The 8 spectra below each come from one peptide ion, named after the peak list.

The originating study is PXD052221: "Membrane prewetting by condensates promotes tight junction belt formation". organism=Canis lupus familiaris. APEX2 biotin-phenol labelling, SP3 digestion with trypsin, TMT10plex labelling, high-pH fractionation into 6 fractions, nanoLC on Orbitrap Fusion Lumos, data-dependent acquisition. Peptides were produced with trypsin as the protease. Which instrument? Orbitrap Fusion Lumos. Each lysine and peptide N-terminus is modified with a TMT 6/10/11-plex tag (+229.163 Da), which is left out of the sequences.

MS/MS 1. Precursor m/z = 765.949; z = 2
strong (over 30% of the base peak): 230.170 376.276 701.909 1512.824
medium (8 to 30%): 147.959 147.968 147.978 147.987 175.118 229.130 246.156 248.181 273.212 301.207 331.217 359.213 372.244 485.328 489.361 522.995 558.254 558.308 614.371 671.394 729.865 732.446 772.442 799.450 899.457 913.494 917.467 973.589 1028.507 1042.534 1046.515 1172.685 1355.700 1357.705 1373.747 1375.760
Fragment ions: 230.170 tag ion, 376.276 y1, 671.394 b4, 558.308 b3, 1042.534 b7, 973.589 y6, 331.217 a1, 913.494 b6, 359.213 b1, 489.361 y2, 732.446 y4, 799.450 b5, 1172.685 y8
Putative peptide: EAQLQNELK (99%)
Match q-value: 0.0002 | Stretches of unproven order: A2-Q3

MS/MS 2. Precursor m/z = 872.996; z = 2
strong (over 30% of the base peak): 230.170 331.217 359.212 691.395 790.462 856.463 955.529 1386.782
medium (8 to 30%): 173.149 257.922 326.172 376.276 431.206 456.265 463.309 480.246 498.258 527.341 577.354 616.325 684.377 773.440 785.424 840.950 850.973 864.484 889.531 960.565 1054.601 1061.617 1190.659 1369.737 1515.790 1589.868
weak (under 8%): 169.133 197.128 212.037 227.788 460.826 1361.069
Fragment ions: 230.170 tag ion, 359.212 b1, 331.217 a1, 1386.782 y11, 691.395 y4, 856.463 b6, 790.462 y5, 955.529 b7, 785.424 b5, 960.565 y7, 889.531 y6, 463.309 y2, 376.276 y1, 1061.617 y8, 1190.659 y9, 684.377 b4, 864.484 p-NH3 2+, 527.341 a3, 456.265 b2, 326.172 int(PVE), 773.440 y5-NH3, 577.354 y3, 1054.601 b8, 498.258 int(PVETA), 197.128 int(PV), 169.133 int(PV-CO)
Putative peptide: EPVETAVVNNSK (99%)
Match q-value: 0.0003 | Stretches of unproven order: none

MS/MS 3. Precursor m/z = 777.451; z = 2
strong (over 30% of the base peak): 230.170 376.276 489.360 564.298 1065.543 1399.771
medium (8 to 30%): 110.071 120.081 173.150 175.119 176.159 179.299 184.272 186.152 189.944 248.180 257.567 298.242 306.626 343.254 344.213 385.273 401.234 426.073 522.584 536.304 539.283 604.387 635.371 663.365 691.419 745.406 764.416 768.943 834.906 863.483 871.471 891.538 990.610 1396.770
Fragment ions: 230.170 tag ion, 489.360 y2, 1065.543 b8, 564.298 b3, 376.276 y1, 536.304 a3, 764.416 b5, 663.365 b4, 691.419 y4, 344.213 b1, 891.538 y6, 604.387 y3, 863.483 b6, 635.371 a4, 401.234 b2, 990.610 y7, 768.943 p-NH3 2+
Putative peptide: NGYVTVSDIK (99%)
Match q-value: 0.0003 | Stretches of unproven order: none

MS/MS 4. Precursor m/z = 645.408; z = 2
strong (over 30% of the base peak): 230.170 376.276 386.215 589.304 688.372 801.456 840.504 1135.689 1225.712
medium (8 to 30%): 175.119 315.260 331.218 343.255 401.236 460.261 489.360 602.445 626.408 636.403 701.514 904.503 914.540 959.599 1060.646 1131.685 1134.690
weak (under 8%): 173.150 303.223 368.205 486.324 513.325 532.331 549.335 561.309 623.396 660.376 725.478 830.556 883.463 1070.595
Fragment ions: 230.170 tag ion, 376.276 y1, 801.456 b5, 688.372 b4, 589.304 b3, 489.360 y2, 602.445 y3, 914.540 b6, 460.261 b2, 636.403 p-H2O 2+, 959.599 y6, 701.514 y4, 331.218 b1, 660.376 a4, 830.556 y5, 561.309 a3, 303.223 a1
Putative peptide: TEEVIIK (98%)
Stretches of unproven order: none

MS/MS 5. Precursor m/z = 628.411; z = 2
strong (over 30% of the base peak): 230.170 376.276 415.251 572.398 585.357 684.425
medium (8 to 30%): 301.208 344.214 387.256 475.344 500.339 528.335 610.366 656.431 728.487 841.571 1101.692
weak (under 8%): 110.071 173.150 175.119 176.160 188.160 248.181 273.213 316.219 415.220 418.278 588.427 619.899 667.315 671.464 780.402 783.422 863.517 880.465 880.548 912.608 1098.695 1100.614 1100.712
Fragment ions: 572.398 y3, 230.170 tag ion, 585.357 b4, 684.425 b5, 376.276 y1, 415.251 b2, 728.487 y5, 528.335 b3, 344.214 b1, 656.431 a5, 387.256 a2, 841.571 y6, 475.344 y2, 500.339 a3, 912.608 y7, 619.899 p-NH3 2+, 671.464 y4, 316.219 a1, 880.548 b7, 863.517 b7-NH3
Putative peptide: NAIGVPVK (99%)
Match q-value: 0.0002 | From protein: Vacuolar protein sorting 13 homolog C (VPS13C, A0A8C0MZ44) | Stretches of unproven order: none

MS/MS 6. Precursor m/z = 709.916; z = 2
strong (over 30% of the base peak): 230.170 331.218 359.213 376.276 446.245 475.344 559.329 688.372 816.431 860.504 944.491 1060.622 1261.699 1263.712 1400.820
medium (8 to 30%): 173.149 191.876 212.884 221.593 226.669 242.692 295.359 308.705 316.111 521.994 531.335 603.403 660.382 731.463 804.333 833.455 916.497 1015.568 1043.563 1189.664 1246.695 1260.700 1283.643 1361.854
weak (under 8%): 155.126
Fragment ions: 230.170 tag ion, 376.276 y1, 944.491 b6, 359.213 b1, 688.372 b4, 475.344 y2, 1060.622 y7, 559.329 b3, 816.431 b5, 446.245 b2, 331.218 a1, 860.504 y5, 1043.563 b7, 731.463 y4, 916.497 a6, 603.403 y3, 531.335 a3, 660.382 a4, 1015.568 a7
Putative peptide: ESLEQQVK (99%)
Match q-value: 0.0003 | Stretches of unproven order: none

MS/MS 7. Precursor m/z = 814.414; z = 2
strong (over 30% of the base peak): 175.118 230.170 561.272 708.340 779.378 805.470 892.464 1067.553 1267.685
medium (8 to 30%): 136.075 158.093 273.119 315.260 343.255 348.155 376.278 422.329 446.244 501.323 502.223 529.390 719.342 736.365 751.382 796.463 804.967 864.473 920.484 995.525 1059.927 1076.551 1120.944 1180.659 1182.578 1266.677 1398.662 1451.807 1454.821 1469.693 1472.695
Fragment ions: 175.118 y1, 230.170 tag ion, 779.378 b5, 1067.553 y9, 561.272 b3, 892.464 b6, 708.340 b4, 736.365 y6, 751.382 a5, 719.342 y6-NH3, 348.155 int(PSY), 920.484 y8, 136.075 immonium Y, 1076.551 b8, 273.119 y2-NH3, 864.473 a6, 1182.578 y10, 158.093 y1-NH3, 446.244 b2
Putative peptide: SEDFALPSYVDR (99%)
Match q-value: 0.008 | Stretches of unproven order: S1-E2, P7-S8, Y9-D11

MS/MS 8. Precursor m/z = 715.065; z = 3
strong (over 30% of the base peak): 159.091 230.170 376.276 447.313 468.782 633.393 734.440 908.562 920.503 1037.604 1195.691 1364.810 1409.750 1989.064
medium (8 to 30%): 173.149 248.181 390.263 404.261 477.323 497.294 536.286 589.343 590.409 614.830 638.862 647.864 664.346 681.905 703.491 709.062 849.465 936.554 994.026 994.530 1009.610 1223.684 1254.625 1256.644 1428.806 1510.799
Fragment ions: 1409.750 b8, 230.170 tag ion, 376.276 y1, 1037.604 b5, 447.313 y2, 1195.691 a6, 468.782 b4 2+, 633.393 y3, 159.091 immonium W, 734.440 y4, 920.503 y6, 908.562 a4, 1009.610 a5, 849.465 y5, 1223.684 b6, 647.864 b7 2+, 1510.799 b9, 404.261 b3 2+, 709.062 p-H2O 3+, 936.554 b4, 638.862 b7-H2O 2+
Putative peptide: KGYETWADTWAK (99%)
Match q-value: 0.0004 | Stretches of unproven order: K1-Y3